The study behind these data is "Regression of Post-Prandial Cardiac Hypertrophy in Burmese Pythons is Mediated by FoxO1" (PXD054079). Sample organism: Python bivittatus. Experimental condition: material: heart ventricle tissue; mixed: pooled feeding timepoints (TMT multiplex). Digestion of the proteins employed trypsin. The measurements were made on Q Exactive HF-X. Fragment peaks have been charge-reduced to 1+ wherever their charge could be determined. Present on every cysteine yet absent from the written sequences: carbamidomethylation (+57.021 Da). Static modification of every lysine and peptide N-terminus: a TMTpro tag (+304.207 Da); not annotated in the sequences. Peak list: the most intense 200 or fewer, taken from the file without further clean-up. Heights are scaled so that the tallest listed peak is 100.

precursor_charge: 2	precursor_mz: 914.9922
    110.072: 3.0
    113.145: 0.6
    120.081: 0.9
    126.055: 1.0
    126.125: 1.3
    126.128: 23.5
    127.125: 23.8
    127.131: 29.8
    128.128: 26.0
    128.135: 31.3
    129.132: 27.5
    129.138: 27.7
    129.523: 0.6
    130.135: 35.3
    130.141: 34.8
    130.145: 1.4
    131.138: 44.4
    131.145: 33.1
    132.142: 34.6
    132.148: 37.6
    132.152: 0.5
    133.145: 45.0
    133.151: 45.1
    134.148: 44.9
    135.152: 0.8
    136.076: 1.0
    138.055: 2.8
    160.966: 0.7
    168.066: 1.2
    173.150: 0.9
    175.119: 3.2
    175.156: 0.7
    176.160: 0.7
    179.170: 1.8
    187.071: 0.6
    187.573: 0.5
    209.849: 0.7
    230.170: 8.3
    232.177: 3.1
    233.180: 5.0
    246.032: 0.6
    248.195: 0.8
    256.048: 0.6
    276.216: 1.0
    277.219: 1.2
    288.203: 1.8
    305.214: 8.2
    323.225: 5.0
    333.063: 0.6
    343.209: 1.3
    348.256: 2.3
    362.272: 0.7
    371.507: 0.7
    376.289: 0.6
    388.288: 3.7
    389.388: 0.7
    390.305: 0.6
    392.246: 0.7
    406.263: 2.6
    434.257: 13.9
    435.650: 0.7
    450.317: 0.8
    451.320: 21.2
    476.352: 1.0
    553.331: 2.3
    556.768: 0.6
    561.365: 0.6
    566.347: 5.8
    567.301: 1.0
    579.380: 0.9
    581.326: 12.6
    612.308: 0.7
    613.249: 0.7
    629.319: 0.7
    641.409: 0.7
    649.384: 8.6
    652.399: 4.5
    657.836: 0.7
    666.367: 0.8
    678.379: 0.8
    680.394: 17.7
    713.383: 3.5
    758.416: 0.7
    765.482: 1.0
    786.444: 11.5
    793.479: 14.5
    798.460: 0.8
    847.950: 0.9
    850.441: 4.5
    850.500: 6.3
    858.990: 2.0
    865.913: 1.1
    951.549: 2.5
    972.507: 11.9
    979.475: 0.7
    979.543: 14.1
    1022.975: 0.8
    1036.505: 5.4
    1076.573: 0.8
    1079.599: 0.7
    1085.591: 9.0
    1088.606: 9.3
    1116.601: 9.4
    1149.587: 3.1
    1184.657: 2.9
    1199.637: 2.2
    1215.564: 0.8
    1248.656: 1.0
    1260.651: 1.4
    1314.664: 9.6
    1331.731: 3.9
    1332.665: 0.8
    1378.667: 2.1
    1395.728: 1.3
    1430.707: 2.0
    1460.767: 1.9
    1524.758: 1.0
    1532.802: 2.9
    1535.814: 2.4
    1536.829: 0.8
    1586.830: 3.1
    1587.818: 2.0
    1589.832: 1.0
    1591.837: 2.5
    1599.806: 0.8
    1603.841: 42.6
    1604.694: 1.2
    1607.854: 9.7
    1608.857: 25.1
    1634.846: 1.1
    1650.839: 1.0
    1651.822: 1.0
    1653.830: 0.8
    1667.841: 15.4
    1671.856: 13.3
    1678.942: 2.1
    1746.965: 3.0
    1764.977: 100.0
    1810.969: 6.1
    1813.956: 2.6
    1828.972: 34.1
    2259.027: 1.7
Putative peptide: EFVLGEHM(ox)DK [firm]
Modifications: oxidation on M8; Mass error: +0.7 ppm; Bonds covered: 9 of 9; Neutral mass: 1827.970 Da; Residues the ladder does not order: none
Peak labels:
133.151: reporter
133.145: reporter
134.148: reporter
131.138: reporter
132.148: reporter
130.135: reporter
130.141: reporter
132.142: reporter
1828.972: parent
131.145: reporter
128.135: reporter
127.131: reporter
129.138: reporter
129.132: reporter
128.128: reporter
127.125: reporter
126.128: reporter
451.320: y(1)
680.394: b(3)
793.479: b(4)
979.543: b(6)
434.257: b(1)
581.326: b(2)
972.507: y(6)-CH4SO
786.444: y(4)-CH4SO
1314.664: b(9)-CH4SO
1116.601: b(7)
1088.606: a(7)
1085.591: y(7)-CH4SO
649.384: y(3)-CH4SO
305.214: tag ion
850.500: b(5)
566.347: y(2)
1036.505: y(6)
850.441: y(4)
652.399: a(3)
1331.731: y(9)-CH4SO
713.383: y(3)
1149.587: y(7)
110.072: immonium H
1184.657: y(8)-CH4SO
406.263: a(1)
951.549: a(6)
553.331: a(2)
1199.637: b(8)-CH4SO
1378.667: b(9)
130.145: reporter
126.125: reporter
1395.728: y(9)
765.482: a(4)
1248.656: y(8)
120.081: immonium F
135.152: reporter
132.152: reporter